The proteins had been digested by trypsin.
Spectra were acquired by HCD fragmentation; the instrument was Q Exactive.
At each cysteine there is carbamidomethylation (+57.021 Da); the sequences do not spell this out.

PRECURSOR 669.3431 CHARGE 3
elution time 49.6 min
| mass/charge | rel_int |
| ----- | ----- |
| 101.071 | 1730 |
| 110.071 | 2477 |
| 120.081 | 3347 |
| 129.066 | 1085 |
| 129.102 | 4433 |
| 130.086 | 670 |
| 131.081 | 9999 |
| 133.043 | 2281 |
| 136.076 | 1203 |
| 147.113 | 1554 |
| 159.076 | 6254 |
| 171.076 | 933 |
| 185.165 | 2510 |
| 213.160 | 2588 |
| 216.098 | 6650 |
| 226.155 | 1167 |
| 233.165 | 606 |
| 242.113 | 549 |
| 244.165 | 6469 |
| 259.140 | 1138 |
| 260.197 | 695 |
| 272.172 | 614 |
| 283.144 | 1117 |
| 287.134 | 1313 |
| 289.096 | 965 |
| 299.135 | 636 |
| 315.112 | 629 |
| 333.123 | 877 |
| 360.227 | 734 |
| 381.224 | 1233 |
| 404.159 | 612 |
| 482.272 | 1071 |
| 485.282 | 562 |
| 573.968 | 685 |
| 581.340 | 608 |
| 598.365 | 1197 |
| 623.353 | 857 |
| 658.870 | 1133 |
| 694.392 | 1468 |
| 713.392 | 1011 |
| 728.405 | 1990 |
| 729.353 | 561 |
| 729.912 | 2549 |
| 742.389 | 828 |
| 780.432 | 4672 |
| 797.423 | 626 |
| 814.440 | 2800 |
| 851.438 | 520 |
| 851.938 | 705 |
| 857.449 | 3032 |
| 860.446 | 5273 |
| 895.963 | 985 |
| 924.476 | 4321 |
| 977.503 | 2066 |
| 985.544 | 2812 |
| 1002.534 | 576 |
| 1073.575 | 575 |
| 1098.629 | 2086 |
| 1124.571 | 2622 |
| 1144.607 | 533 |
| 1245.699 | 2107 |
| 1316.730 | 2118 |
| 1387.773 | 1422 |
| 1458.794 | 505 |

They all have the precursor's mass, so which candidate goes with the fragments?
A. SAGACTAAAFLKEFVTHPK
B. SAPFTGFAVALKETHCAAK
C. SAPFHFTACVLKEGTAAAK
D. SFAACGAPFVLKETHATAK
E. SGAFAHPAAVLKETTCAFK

A - SAGACTAAAFLKEFVTHPK.

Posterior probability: 99%
Assignments: internal AG-CO at 101.071 | imm H at 110.071 | imm F at 120.081 | internal AG at 129.066 | y(1)-H2O at 129.102 | y(1)-NH3 at 130.086 | a(2) at 131.081 | imm C(cam) at 133.043 | y(1) at 147.113 | b(2) at 159.076 | b(3) at 216.098 | y(2)-H2O at 226.155 | y(2) at 244.165 | a(4) at 259.140 | b(4) at 287.134 | internal GAC at 289.096 | internal ACT-H2O at 315.112 | internal ACT at 333.123 | y(3) at 381.224 | internal ACTA at 404.159 | y(4) at 482.272 | y(5) at 581.340 | y(10)^2+ at 623.353 | y(11)^2+ at 658.870 | y(12)^2+ at 694.392 | y(6) at 728.405 | y(13)^2+ at 729.912 | y(14)^2+ at 780.432 | y(15)-H2O^2+ at 851.438 | y(15)-NH3^2+ at 851.938 | y(7) at 857.449 | y(15)^2+ at 860.446 | y(16)^2+ at 895.963 | y(17)^2+ at 924.476 | y(8) at 985.544 | y(9) at 1098.629 | y(10) at 1245.699 | y(11) at 1316.730 | y(12) at 1387.773